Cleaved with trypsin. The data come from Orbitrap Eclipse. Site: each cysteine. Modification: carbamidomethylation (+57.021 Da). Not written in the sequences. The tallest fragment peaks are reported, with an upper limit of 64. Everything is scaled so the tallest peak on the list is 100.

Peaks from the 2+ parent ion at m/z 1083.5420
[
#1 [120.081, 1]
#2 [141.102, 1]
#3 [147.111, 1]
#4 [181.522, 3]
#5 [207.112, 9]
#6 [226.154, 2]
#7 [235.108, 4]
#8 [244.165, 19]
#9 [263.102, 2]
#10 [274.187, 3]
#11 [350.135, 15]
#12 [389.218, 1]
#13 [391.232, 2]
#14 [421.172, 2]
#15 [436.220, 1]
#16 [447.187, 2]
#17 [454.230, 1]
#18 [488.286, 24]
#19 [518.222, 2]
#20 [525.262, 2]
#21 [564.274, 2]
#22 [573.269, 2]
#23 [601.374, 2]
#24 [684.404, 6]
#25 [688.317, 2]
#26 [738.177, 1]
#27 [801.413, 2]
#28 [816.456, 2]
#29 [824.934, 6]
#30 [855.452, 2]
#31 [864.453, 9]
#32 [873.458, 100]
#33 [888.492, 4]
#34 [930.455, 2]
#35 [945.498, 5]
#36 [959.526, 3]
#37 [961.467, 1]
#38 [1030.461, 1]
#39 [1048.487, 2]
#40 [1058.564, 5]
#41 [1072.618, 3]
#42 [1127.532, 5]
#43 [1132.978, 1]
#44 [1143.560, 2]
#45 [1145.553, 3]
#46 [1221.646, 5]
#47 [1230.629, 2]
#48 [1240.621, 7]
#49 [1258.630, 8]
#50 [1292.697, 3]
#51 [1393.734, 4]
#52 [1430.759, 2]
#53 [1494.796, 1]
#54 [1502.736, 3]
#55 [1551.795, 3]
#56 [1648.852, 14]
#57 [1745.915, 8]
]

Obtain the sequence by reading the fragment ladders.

For precursor m/z 1083.5420 and charge 2+: neutral mass 2165.069 Da.

Take water plus a proton (19.018) as the start and read the y series from the C-terminus:
y1 147.111: +128.093 = K
y2 244.165: +97.054 = P
y3 391.232: +147.067 = F
y4 488.286: +97.054 = P
y5 601.374: +113.088 = L/I
y7 816.456: +215.082 = possibly N + T, or Q + S (order not shown)
y8 945.498: +129.042 = E
y10 1221.646: +276.148 = possibly L/I + Y (order not shown)
y11 1292.697: +71.051 = A
y12 1393.734: +101.037 = T
y13 1494.796: +101.062 = T
y15 1648.852: +154.056 = possibly G + P (order not shown)
y16 1745.915: +97.063 = P
Difference between MH+ and the last y ion: 420.16 = residues left unassigned

The b series is read from the N-terminus and starts from a proton (1.007):
b2 235.108: +234.101 = possibly A + Y, or F + S, or H + P (order not shown)
b3 350.135: +115.027 = D
b4 421.172: +71.037 = A
b5 518.222: +97.050 = P

Partial sequence: [234.101 Da]DAP[154.056 Da]TTA[276.148 Da]E[215.082 Da]LPFPK. Read L as L or I.

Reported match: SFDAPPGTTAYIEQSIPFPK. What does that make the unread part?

Gap 234.101 -> SF (234.100)
Gap 154.056 -> PG (154.074)
Gap 276.148 -> YI (276.147)
Gap 215.082 -> QS (215.091)
The whole peptide comes to 2165.068 Da, against 2165.069 measured.

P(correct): 99%
Ion assignments:
| m/z | ion |
|---|---|
| 120.081 | Imm-F |
| 147.111 | y1 |
| 207.112 | a2 |
| 226.154 | y2-H2O |
| 235.108 | b2 |
| 244.165 | y2 |
| 263.102 | FD internal |
| 350.135 | b3 |
| 391.232 | y3 |
| 421.172 | b4 |
| 454.230 | PPGTT internal |
| 488.286 | y4 |
| 518.222 | b5 |
| 525.262 | PPGTTA internal |
| 601.374 | y5 |
| 816.456 | y7 |
| 824.934 | y15++ |
| 864.453 | y16-H2O++ |
| 873.458 | y16++ |
| 945.498 | y8 |
| 1221.646 | y10 |
| 1292.697 | y11 |
| 1393.734 | y12 |
| 1494.796 | y13 |
| 1551.795 | y14 |
| 1648.852 | y15 |
| 1745.915 | y16 |